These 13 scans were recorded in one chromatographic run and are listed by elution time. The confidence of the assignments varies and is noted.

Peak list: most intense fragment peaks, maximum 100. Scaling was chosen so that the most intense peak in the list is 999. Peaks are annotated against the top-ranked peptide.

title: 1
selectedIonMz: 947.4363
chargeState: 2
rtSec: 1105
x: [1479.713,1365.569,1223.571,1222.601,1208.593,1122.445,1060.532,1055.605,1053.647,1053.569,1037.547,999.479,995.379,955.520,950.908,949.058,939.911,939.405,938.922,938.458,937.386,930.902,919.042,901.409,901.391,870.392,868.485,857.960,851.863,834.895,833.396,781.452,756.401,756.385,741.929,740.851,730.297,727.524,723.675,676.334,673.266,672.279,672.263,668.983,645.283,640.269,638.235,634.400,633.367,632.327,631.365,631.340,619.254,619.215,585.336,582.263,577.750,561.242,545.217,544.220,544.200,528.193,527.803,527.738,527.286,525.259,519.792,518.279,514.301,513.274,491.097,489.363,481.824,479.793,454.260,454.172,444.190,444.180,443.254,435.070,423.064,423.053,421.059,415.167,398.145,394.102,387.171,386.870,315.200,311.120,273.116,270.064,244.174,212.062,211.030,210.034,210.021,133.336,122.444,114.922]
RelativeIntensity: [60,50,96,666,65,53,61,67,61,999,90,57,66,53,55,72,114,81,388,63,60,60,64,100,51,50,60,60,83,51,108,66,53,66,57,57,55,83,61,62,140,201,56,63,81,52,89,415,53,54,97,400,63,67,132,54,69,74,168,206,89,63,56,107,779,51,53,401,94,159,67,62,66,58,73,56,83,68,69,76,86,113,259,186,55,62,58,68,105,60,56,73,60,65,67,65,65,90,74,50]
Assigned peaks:
398.145 → b(3)-NH3
544.220 → b(4)
672.279 → b(5)
833.396 → y(13)++
938.922 → parent-NH3++
1222.601 → y(10)
1479.713 → y(12)
Putative IDs:
1. [+57.0215]-GNWEQPQNQNQTQHK (prob. 35%)
Observed mass: 1892.858 Da

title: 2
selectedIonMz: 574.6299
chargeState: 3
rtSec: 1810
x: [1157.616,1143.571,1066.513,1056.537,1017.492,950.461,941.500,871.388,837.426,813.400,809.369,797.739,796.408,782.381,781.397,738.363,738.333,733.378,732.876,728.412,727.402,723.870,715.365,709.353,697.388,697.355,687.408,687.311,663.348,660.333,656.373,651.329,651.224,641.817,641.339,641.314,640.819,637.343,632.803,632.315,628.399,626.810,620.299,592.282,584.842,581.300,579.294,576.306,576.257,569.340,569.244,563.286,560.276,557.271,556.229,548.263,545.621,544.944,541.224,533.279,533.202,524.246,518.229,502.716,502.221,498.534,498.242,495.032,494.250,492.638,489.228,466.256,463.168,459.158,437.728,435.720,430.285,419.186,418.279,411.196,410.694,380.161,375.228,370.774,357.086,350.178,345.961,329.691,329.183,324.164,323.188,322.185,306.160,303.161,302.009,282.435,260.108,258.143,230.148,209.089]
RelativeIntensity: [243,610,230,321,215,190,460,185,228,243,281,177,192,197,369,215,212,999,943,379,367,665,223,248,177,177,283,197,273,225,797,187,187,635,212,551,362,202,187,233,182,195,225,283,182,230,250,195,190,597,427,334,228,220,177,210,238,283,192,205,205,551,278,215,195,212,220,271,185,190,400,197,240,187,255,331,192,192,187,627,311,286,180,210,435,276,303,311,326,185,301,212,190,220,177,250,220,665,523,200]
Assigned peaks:
230.148 → a(2)
258.143 → b(2)
322.185 → int AIH
324.164 → int SVH
329.183 → b(3)
411.196 → int SSVH
489.228 → b(9)-H2O++
498.242 → b(9)++
563.286 → y(11)-H2O++
569.340 → y(5)
640.819 → y(12)++
656.373 → y(6)
697.355 → y(13)++
723.870 → y(14)-H2O++
727.402 → y(7)
732.876 → y(14)++
733.378 → y(14)++ iso1
781.397 → b(7)
941.500 → y(9)
1056.537 → y(10)
1066.513 → b(10)
1143.571 → y(11)
Putative IDs:
1. [+57.0215]-TVAIHSDVDASSVHVK (prob. 60%)
Observed mass: 1720.868 Da

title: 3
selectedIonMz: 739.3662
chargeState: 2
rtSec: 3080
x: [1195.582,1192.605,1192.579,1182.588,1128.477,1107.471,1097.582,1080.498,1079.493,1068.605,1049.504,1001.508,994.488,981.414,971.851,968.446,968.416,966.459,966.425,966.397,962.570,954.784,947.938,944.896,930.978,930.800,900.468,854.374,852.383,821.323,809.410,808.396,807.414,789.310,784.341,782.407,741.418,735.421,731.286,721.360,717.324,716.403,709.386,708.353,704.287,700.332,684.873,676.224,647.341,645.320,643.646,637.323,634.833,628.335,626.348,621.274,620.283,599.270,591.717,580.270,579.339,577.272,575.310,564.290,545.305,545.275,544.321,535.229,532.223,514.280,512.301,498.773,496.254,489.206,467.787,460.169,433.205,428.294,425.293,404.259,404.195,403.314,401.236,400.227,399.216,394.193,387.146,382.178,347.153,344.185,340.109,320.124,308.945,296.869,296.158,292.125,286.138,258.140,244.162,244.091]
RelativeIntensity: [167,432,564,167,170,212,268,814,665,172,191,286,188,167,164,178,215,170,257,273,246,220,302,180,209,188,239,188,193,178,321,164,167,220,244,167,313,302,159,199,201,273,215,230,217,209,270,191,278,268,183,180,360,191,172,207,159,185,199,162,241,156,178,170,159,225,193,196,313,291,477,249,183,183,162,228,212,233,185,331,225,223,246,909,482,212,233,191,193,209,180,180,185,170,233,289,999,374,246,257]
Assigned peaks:
258.140 → a(2)
286.138 → b(2)
399.216 → b(3)
512.301 → b(4)
620.283 → y(5)
626.348 → b(5)
709.386 → b(6)-H2O
852.383 → y(7)
966.425 → y(8)
1079.493 → y(9)
1080.498 → y(9) iso1
1192.579 → y(10)
Putative IDs:
1. [+57.0215]-DLLLNTMSQEEK (prob. 40%)
Observed mass: 1476.718 Da

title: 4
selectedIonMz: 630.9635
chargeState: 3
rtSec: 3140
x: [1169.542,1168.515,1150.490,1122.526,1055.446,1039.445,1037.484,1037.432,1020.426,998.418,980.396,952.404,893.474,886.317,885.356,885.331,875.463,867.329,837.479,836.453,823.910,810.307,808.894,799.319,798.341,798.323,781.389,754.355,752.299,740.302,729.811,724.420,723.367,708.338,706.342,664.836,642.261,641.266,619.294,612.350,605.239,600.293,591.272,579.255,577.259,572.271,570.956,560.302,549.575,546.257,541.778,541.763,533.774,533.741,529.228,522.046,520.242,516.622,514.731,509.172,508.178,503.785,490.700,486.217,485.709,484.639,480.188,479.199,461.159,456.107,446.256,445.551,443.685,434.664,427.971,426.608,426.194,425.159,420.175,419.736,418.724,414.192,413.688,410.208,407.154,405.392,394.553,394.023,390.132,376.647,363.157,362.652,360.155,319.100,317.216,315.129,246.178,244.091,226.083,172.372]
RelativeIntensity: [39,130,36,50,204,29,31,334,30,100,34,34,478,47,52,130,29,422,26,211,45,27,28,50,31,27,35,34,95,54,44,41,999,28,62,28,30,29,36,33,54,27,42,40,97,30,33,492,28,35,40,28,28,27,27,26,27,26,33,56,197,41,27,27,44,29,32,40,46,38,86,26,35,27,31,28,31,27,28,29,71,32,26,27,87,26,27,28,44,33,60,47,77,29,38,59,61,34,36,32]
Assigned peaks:
226.083 → int NE-H2O
244.091 → int NE
246.178 → y(2)
315.129 → int NEA
317.216 → y(3)
360.155 → int PFD
376.647 → b(6)-H2O++
407.154 → int YNE
410.208 → y(7)-NH3++
418.724 → y(7)++
446.256 → y(4)
490.700 → b(8)-H2O++
503.785 → y(9)++
508.178 → b(4)-H2O
520.242 → int LYNE
560.302 → y(5)
605.239 → b(5)-H2O
706.342 → y(6)-NH3
723.367 → y(6)
752.299 → b(6)-H2O
823.910 → y(14)++
836.453 → y(7)
867.329 → b(7)-H2O
875.463 → y(8)-H2O
885.331 → b(7)
893.474 → y(8)
980.396 → b(8)-H2O
998.418 → b(8)
1037.432 → b(9)-H2O
1055.446 → b(9)
1168.515 → b(10)
Putative IDs:
1. EDSH[+57.0215]PFDLGLYNEAVK (prob. 60%)
2. [+57.0215]-EDSHPFDLGLYNEAVK (prob. 10%)
The site of the modification is ambiguous.
Observed mass: 1889.869 Da

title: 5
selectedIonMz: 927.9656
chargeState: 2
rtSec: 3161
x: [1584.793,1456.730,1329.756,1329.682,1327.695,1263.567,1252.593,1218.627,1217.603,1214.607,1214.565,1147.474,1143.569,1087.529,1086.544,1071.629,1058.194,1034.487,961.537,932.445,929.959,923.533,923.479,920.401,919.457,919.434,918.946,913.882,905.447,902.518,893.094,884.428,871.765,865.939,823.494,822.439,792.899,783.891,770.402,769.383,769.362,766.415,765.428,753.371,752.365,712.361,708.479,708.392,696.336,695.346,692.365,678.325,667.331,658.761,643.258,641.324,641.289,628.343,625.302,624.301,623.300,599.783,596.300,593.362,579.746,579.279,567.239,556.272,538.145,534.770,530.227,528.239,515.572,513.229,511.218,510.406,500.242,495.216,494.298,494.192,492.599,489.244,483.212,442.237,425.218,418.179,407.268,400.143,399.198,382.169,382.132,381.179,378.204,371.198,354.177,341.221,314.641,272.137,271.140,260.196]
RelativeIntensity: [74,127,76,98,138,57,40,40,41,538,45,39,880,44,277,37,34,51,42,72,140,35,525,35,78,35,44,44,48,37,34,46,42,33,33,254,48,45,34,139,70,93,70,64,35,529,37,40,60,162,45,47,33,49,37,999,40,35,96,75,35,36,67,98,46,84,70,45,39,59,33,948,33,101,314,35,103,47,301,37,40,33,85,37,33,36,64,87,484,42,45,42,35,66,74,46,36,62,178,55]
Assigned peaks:
260.196 → y(2)
271.140 → b(2)
371.198 → a(3)
382.169 → b(3)-NH3
399.198 → b(3)
407.268 → y(3)
494.298 → y(4)
500.242 → a(4)
511.218 → b(4)-NH3
528.239 → b(4)
534.770 → y(10)-H2O++
593.362 → y(5)
624.301 → b(5)-NH3
641.324 → b(5)
708.392 → y(6)
712.361 → b(6)
752.365 → b(7)-NH3
769.383 → b(7)
783.891 → y(15)-H2O++
792.899 → y(15)++
822.439 → y(8)
919.457 → parent-NH3++
923.479 → y(9)
932.445 → b(8)
1086.544 → y(10)
1143.569 → y(11)
1214.607 → y(12)
1327.695 → y(13)
1456.730 → y(14)
1584.793 → y(15)
Putative IDs:
1. [+57.0215]-VNQELAGYTGGDVSFIK (prob. 75%)
Observed mass: 1853.917 Da

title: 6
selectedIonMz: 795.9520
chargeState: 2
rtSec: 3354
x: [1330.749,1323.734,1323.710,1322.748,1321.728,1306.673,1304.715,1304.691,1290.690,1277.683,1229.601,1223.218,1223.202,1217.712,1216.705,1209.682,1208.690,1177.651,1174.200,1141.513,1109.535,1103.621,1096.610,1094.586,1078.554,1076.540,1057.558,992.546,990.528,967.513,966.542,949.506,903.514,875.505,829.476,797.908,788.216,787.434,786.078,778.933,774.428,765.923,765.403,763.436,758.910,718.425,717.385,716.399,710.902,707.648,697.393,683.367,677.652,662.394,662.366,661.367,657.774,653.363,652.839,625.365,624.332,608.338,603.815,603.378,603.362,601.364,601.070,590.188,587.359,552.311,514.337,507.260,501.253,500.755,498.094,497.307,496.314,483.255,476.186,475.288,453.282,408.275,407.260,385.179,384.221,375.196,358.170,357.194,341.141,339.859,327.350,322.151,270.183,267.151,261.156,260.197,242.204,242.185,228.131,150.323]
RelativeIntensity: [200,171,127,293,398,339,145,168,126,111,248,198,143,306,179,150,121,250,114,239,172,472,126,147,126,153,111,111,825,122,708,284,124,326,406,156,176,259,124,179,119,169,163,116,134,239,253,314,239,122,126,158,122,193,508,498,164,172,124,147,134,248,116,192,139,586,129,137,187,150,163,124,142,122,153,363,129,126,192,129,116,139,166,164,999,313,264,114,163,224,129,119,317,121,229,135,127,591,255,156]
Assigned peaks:
242.185 → a(2)
261.156 → y(2)
270.183 → b(2)
358.170 → y(3)-NH3
375.196 → y(3)
384.221 → b(3)
497.307 → b(4)
552.311 → b(9)++
601.364 → y(5)
608.338 → b(5)-NH3
625.365 → b(5)
652.839 → y(11)-NH3++
661.367 → y(11)++
710.902 → y(12)++
716.399 → y(6)
787.434 → parent-NH3++
829.476 → y(7)
875.505 → b(7)
949.506 → y(8)-NH3
966.542 → y(8)
990.528 → b(8)
1094.586 → y(9)
1103.621 → b(9)
1216.705 → b(10)
1304.691 → y(11)-NH3
1321.728 → y(11)
1330.749 → b(11)
Putative IDs:
1. [+57.0215]-LVNLQHLDLLNNK (prob. 85%)
Elemental formula: C70H119N21O21 | Protein match: Leucine-rich repeat-containing protein 59 (LRRC59, Q96AG4) | Observed mass: 1589.889 Da

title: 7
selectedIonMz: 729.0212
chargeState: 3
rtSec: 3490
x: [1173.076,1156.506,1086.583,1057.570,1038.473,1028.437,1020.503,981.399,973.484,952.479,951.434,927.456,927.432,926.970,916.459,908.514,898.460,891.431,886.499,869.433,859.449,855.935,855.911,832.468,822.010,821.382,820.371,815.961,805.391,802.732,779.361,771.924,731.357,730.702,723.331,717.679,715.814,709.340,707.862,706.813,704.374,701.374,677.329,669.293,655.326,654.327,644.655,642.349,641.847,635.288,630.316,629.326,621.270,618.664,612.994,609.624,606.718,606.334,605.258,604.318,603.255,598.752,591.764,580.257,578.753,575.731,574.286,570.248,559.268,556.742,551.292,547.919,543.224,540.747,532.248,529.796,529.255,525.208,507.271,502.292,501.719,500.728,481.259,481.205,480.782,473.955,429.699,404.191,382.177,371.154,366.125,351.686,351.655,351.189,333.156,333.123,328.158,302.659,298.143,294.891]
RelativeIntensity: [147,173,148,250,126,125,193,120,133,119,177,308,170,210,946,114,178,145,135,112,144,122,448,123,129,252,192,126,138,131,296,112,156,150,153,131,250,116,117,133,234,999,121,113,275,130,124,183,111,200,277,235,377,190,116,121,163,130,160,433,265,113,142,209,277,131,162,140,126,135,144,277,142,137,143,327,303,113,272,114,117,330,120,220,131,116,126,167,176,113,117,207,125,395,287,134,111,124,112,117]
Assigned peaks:
302.659 → y(5)++
333.156 → b(3)
351.189 → y(6)++
404.191 → b(4)
507.271 → y(4)
604.318 → y(5)
701.374 → y(6)
723.331 → parent-NH3+++
731.357 → y(15)-NH3++
805.391 → y(16)++
855.911 → y(17)++
859.449 → y(8)
891.431 → y(18)++
898.460 → y(9)-H2O
916.459 → y(9)
926.970 → y(19)++
1028.437 → b(10)
1156.506 → b(12)
Putative IDs:
1. FGQAATMEGIGAIGGTPPAFNR, carrying a sodium ion in place of a proton (+21.982 Da) at an undetermined site (prob. 90%)
Protein match: Non-POU domain-containing octamer-binding protein (NONO, Q15233) | Observed mass: 2184.042 Da

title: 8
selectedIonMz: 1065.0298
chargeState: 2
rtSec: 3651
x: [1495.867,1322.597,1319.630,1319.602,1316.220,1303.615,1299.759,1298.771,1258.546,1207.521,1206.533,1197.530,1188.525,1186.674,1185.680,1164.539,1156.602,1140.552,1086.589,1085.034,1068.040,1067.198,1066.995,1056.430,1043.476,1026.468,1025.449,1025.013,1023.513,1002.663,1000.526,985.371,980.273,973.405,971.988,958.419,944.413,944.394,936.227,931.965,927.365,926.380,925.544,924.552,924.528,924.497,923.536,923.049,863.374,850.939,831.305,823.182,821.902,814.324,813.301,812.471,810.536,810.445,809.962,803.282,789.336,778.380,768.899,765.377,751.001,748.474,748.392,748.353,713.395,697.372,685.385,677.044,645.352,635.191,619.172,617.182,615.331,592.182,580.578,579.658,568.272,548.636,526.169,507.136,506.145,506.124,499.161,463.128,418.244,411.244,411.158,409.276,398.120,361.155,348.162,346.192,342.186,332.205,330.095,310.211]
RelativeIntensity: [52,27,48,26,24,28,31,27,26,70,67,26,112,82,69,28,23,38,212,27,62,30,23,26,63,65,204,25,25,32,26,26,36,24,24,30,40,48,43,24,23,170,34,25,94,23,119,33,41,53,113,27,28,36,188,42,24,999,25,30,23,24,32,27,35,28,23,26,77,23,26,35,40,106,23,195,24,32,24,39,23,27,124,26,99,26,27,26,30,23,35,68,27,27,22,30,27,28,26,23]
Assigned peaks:
310.211 → int PVL
507.136 → b(3)
617.182 → b(4)-H2O
635.191 → b(4)
713.395 → y(6)
810.445 → y(7)
813.301 → b(6)-H2O
831.305 → b(6)
923.536 → y(8)
926.380 → b(7)-H2O
927.365 → b(7)-NH3
944.394 → b(7)
971.988 → y(16)++
1025.449 → b(8)-H2O
1043.476 → b(8)
1086.589 → y(9)
1185.680 → y(10)
1186.674 → y(10) iso1
1188.525 → b(9)-H2O
1206.533 → b(9)
1298.771 → y(11)
1319.602 → b(10)
Putative IDs:
1. [+57.0215]-EC[+57.0215]C[+57.0215]QPVLVYIPPQAELR (prob. 70%)
2. E[+57.0215]C[+57.0215]C[+57.0215]QPVLVYIPPQAELR (prob. 20%)
The site of the modification is ambiguous.
Protein match: Acetyl-CoA carboxylase 1 (ACACA, Q13085) | Observed mass: 2128.045 Da

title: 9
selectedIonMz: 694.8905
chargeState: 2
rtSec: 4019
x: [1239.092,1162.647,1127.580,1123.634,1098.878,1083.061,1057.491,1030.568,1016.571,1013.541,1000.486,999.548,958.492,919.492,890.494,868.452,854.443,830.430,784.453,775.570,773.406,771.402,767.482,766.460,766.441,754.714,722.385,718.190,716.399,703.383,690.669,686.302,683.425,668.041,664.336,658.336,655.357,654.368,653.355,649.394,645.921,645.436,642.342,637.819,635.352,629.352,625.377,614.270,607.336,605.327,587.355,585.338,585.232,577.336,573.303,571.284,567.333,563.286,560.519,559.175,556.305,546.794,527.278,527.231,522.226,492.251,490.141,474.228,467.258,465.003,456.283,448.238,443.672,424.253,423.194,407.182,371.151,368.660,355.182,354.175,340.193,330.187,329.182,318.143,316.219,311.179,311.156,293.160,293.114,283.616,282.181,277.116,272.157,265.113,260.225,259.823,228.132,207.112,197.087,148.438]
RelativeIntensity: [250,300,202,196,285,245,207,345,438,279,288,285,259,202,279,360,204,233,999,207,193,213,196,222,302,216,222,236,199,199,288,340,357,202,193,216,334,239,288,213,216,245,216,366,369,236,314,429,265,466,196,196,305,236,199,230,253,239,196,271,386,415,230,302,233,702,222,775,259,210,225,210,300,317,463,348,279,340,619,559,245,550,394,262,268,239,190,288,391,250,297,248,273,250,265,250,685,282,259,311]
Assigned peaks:
228.132 → b(2)
329.182 → b(3)
474.228 → b(4)-H2O
492.251 → b(4)
605.327 → b(5)
766.441 → y(8)-H2O
773.406 → b(7)
784.453 → y(8)
830.430 → b(8)
958.492 → b(9)
1127.580 → b(11)-NH3
Putative IDs:
1. NITYLPAGQSVLL (prob. 99%)
Elemental formula: C64H105N15O19 | Protein match: Prohibitin 1 (PHB1, P35232) | Observed mass: 1387.766 Da | Cleavage: one end was not made by the enzyme

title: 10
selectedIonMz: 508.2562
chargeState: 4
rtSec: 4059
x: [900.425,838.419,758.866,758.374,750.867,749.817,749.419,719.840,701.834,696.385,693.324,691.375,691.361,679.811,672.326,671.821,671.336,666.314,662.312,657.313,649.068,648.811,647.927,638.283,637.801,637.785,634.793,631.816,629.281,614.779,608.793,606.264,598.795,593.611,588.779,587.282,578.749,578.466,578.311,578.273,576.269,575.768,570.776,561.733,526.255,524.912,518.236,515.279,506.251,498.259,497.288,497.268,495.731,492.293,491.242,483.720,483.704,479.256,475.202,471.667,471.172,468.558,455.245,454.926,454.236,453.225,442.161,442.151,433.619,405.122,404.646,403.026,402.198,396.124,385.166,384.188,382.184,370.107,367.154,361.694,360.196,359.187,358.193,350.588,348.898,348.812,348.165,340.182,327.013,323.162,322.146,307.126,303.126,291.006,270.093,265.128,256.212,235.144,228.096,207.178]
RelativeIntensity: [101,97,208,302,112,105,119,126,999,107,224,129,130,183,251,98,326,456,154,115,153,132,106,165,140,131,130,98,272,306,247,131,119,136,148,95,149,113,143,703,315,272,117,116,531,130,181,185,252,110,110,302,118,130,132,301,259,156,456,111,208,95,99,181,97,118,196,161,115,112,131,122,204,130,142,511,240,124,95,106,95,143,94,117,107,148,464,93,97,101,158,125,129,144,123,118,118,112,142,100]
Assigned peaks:
359.187 → y(3)-NH3
384.188 → b(4)-H2O
385.166 → b(4)-NH3
402.198 → b(4)
491.242 → y(4)
497.268 → b(5)-H2O
498.259 → b(5)-NH3
515.279 → b(5)
578.273 → y(5)
657.313 → y(11)-H2O++
666.314 → y(11)++
691.361 → y(6)
693.324 → y(12)-NH3++
701.834 → y(12)++
758.374 → y(13)++
838.419 → y(7)
Putative IDs:
1. QATTIIADNIIFLSDQTK plus a calcium ion in place of two protons (+37.947 Da), site not determined (prob. 40%)
Observed mass: 2028.996 Da

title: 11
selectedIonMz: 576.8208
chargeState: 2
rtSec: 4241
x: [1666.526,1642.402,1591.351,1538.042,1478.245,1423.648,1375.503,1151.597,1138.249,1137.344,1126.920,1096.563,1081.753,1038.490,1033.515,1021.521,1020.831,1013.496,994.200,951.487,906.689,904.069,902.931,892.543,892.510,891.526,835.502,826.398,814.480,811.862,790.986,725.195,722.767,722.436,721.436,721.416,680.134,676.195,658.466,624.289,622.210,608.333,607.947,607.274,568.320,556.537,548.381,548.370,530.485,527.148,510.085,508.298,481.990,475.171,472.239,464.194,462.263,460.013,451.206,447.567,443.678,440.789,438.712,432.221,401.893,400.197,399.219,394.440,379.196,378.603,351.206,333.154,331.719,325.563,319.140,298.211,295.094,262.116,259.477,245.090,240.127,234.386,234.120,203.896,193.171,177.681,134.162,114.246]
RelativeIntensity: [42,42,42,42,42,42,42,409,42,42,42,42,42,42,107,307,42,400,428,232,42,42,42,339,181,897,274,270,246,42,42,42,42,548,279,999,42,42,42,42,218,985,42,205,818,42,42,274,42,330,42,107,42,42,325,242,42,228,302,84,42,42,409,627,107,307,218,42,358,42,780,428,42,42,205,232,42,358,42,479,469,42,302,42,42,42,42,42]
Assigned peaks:
234.120 → a(2)
262.116 → b(2)
319.140 → b(3)
351.206 → y(3)
432.221 → b(4)
568.320 → parent-NH3++
608.333 → y(6)
721.416 → y(7)
891.526 → y(9)
Putative IDs:
1. [+57.0215]-GFGLLGSIFGK (prob. 40%)
Observed mass: 1151.627 Da

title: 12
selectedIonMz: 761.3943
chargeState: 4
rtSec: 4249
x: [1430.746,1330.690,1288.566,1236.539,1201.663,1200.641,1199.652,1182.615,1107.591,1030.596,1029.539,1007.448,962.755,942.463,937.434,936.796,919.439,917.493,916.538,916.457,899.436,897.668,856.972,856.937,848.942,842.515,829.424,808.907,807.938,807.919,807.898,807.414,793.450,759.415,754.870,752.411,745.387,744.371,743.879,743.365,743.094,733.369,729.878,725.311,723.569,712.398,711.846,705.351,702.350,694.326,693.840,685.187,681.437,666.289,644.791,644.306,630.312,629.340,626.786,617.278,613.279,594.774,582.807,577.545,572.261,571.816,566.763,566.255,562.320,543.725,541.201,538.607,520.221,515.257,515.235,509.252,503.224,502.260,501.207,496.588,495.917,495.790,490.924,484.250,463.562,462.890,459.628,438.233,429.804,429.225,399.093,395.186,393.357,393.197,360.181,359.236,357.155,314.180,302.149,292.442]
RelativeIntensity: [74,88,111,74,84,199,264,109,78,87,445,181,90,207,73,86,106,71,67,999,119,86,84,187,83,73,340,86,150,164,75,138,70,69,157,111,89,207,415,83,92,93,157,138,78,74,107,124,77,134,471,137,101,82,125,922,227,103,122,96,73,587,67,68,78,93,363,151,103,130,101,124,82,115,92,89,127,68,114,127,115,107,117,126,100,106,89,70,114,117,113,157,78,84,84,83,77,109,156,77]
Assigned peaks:
359.236 → y(3)
395.186 → b(7)++
462.890 → b(13)+++
495.917 → b(14)+++
538.607 → b(15)+++
566.255 → b(10)++
571.816 → y(10)++
594.774 → b(11)++
617.278 → b(5)
644.306 → b(12)++
693.840 → b(13)++
743.365 → b(14)++
807.414 → b(15)++
807.919 → b(15)++ iso1
829.424 → y(7)
856.937 → b(16)++
899.436 → y(8)-NH3
916.457 → y(8)
942.463 → b(18)-NH3++
1029.539 → y(9)
1182.615 → y(11)-NH3
1199.652 → y(11)
1330.690 → y(12)
Putative IDs:
1. [+57.0215]-HVDAHATLNDGVVVQVMGLLSNNNQALR (prob. 25%)
2. HVDAH[+57.0215]ATLNDGVVVQVMGLLSNNNQALR (prob. 20%)
3. H[+57.0215]VDAHATLNDGVVVQVMGLLSNNNQALR (prob. 20%)
The site of the modification is ambiguous.
Observed mass: 3041.548 Da

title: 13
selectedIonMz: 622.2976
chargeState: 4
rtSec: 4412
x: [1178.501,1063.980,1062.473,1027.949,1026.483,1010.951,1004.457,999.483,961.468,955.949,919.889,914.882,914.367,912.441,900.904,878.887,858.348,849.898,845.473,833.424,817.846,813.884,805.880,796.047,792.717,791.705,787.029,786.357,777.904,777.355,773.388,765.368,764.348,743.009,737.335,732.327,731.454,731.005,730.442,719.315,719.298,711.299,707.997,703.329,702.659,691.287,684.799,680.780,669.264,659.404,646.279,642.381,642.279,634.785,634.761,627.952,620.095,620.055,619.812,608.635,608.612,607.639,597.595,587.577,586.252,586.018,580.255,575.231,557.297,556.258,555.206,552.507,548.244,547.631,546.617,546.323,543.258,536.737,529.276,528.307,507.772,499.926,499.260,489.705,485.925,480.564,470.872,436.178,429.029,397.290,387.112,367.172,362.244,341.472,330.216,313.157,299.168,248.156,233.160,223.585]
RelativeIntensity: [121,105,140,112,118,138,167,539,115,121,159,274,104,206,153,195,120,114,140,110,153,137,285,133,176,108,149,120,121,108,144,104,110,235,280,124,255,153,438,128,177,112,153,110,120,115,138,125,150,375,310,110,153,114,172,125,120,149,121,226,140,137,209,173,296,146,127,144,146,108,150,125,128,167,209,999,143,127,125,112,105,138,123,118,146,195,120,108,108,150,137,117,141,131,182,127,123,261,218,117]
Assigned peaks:
233.160 → a(2)
248.156 → y(2)
528.307 → y(5)-H2O
546.323 → y(5)
642.381 → y(6)-NH3
646.279 → b(6)-H2O
659.404 → y(6)
730.442 → y(7)
764.348 → y(13)++
813.884 → y(14)++
845.473 → y(8)
Putative IDs:
1. LFNDSSPVVLEESWDALNAITK + a calcium ion in place of two protons (+37.947 Da) (site open) (prob. 40%)
Observed mass: 2485.161 Da

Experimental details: The sample material stems from Homo sapiens. The enzyme used for digestion was trypsin.